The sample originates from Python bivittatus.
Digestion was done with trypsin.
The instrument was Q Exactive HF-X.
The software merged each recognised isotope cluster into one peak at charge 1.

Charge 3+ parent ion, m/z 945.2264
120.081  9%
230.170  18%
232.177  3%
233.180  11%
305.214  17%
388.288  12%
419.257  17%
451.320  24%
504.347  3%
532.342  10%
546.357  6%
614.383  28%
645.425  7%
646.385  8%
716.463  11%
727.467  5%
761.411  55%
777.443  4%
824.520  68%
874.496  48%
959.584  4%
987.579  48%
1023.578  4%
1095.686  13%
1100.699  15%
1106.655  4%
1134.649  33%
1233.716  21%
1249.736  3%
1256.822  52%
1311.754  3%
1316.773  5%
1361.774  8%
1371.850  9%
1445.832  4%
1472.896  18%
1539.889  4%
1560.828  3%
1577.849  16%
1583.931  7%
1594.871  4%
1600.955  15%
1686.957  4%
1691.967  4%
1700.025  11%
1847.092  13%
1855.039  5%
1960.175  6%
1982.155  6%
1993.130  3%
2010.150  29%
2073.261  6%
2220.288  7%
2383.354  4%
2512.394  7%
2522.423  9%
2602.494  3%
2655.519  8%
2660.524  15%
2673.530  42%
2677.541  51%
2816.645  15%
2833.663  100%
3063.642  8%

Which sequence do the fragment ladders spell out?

The 3+ precursor ion, m/z 945.2264, has neutral mass 2832.657 Da.

Series: y; read from: C-terminus; start: water plus a proton (19.018):
y1 451.320: +432.302 = K(+304.21)
y2 614.383: +163.063 = Y
y3 727.467: +113.084 = L/I
y4 824.520: +97.053 = P
y5 1256.822: +432.302 = K(+304.21)
y6 1371.850: +115.028 = D
y7 1472.896: +101.046 = T
y8 1600.955: +128.059 = Q
y9 1700.025: +99.070 = V
y10 1847.092: +147.067 = F
y11 1960.175: +113.083 = L/I
y12 2073.261: +113.086 = L/I
Final y -> MH+: 760.40 = a gap that this step does not resolve

The b ladder begins at 1.007 (a proton) and is read from the N-terminus:
b1 419.257: +418.250 = N with the terminal +304.21
b2 532.342: +113.085 = L/I
b3 646.385: +114.043 = N
b4 761.411: +115.026 = D
b5 874.496: +113.085 = L/I
b6 987.579: +113.083 = L/I
b7 1134.649: +147.070 = F
b8 1233.716: +99.067 = V
b9 1361.774: +128.058 = Q
b11 1577.849: +216.075 = a gap (could be D + T, or E + S, in either order)
b12 2010.150: +432.301 = K(+304.21)
b14 2220.288: +210.138 = a gap (could be L/I + P, in either order)
b15 2383.354: +163.066 = Y
From: last b ion; to: whole peptide (MH+ - H2O); difference: 432.30 = K(+304.21)

Peptide: (tmtpro)-NLNDLLFVQTDK(tmtpro)PIYK(tmtpro) | calculated mass: 2832.657 Da. Note that the steps do not separate L from I.

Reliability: secure
Marked peaks:
| m/z | ion |
|---|---|
| 451.32 | y(1) |
| 614.38 | y(2) |
| 727.47 | y(3) |
| 824.52 | y(4) |
| 1256.82 | y(5) |
| 1371.85 | y(6) |
| 1472.90 | y(7) |
| 1600.96 | y(8) |
| 1700.03 | y(9) |
| 1847.09 | y(10) |
| 1960.18 | y(11) |
| 2073.26 | y(12) |
| 419.26 | b(1) |
| 532.34 | b(2) |
| 646.39 | b(3) |
| 761.41 | b(4) |
| 874.50 | b(5) |
| 987.58 | b(6) |
| 1134.65 | b(7) |
| 1233.72 | b(8) |
| 1361.77 | b(9) |
| 1577.85 | b(11) |
| 2010.15 | b(12) |
| 2220.29 | b(14) |
| 2383.35 | b(15) |
| 1583.93 | y(8)-17 |
| 1560.83 | b(11)-17 |
| 1993.13 | b(12)-17 |
| 504.35 | a(2) |
| 959.58 | a(6) |
| 1106.66 | a(7) |
| 1982.16 | a(12) |
| 2833.66 | prec |
| 777.44 | int. QTDK(tmtpro) |
| 120.08 | F immonium |
| 305.21 | tag ion |